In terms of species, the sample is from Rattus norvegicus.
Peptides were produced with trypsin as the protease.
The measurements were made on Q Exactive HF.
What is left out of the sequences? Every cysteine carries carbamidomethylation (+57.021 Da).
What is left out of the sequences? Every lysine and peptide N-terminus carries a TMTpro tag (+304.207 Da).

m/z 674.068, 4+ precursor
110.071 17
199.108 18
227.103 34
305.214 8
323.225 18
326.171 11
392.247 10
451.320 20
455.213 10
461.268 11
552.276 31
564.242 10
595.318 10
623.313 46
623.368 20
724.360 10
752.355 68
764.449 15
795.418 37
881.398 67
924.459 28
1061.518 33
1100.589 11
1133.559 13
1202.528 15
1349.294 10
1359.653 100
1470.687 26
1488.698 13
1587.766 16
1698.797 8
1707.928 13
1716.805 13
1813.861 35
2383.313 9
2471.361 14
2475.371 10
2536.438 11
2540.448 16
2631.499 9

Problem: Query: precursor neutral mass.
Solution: The calculation (m/z − 1.00728) × 4 returns 2692.243 Da.

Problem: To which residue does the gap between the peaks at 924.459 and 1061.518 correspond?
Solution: The interval measures 137.059 and matches histidine (H), residue mass 137.059.

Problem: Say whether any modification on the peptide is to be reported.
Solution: Modifications to report: none.

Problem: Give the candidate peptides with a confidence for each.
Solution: SCAEEPEVEPEAHEGDGDK
Certainty: 0.99

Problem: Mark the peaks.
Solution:
451.320	y1
623.368	y3
795.418	y5
924.459	y6
1061.518	y7
392.247	b1
552.276	b2
623.313	b3
752.355	b4
881.398	b5
595.318	a3
724.360	a4
199.108	internal EP-CO
227.103	internal EP
326.171	internal PEV
455.213	internal EPEV
564.242	internal PEAHE
110.071	immonium H
305.214	whole tag

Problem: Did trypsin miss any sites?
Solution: None were missed.

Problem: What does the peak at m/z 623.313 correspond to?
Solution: The signal at m/z 623.313 corresponds to b3, namely the first 3 residues (SCA), charge 1+.

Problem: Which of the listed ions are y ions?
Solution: y1, y3, y5, y6 and y7.